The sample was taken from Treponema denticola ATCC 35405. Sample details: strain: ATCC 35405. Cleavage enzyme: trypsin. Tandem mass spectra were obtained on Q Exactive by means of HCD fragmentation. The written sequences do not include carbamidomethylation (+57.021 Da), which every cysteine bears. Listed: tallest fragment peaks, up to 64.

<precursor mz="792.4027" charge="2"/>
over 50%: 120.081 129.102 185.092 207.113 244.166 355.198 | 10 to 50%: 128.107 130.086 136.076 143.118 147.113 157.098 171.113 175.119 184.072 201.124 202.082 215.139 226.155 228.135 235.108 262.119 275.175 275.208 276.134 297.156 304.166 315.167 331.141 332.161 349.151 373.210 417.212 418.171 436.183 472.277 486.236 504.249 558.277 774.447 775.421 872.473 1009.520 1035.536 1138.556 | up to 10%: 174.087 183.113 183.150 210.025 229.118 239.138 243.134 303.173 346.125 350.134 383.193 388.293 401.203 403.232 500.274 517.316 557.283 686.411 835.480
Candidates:
* SFNSLYGETLVEPK 99%
Mods: none; Calculated monoisotopic mass: 1582.7879 Da; Explained intensity: 62%; Bonds covered: 10 of 13; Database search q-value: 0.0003; From protein: Tryptophan--tRNA ligase (TDE_1588, Q73MC1); Position in protein: 176-189; Organism: Treponema denticola; Order taken from the database: S1-F2, G7-E8, T9-L10
Matched peaks:
ion	m/z
imm(F)	120.081
y1-H2O	129.102
y1-NH3	130.086
imm(Y)	136.076
y1	147.113
int. NS-CO	174.087
int. SL-H2O	183.113
int. NS-H2O	184.072
int. SL	201.124
int. NS	202.082
a2	207.113
int. TL	215.139
y2-H2O	226.155
int. VE	229.118
b2	235.108
y2	244.166
int. FN	262.119
int. NSL-H2O	297.156
int. NSL	315.167
b3-H2O	331.141
b3	349.151
int. YGE	350.134
y3-H2O	355.198
y3	373.210
int. GETL	401.203
b4-H2O	418.171
b4	436.183
y4	472.277
y6	686.411
y8	872.473
y9	1035.536